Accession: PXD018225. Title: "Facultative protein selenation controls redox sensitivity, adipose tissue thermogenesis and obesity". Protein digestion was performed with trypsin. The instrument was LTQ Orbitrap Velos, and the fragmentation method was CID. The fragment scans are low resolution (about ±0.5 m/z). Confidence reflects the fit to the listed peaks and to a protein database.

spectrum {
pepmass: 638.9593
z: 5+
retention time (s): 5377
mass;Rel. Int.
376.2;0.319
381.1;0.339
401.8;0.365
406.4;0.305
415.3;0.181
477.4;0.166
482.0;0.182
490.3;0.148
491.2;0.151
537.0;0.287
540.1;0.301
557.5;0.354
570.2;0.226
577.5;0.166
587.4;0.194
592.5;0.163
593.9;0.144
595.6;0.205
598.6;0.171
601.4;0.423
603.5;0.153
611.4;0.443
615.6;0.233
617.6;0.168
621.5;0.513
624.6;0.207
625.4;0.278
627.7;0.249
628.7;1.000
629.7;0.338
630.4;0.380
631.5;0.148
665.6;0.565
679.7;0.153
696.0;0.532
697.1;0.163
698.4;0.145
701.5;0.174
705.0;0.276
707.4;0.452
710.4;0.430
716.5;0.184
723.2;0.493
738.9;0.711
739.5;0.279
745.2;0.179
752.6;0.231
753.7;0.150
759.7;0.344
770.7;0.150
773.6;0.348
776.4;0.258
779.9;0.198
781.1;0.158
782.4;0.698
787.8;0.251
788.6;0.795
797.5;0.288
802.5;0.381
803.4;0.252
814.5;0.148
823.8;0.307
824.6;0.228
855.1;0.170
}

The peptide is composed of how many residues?
Peptide length = 23 residues.

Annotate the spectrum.
ion	m/z
y15^3+	707.4
y5	802.5
y1	376.2
b13^2+ or y11^2+	823.8
y5 isotope	803.4
b5	716.5
y2	477.4
b5-18	698.4

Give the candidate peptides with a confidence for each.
{"(tmt)-SALQSINEWASQTTDGK(tmt)LPEVTK(tmt)": 0.99}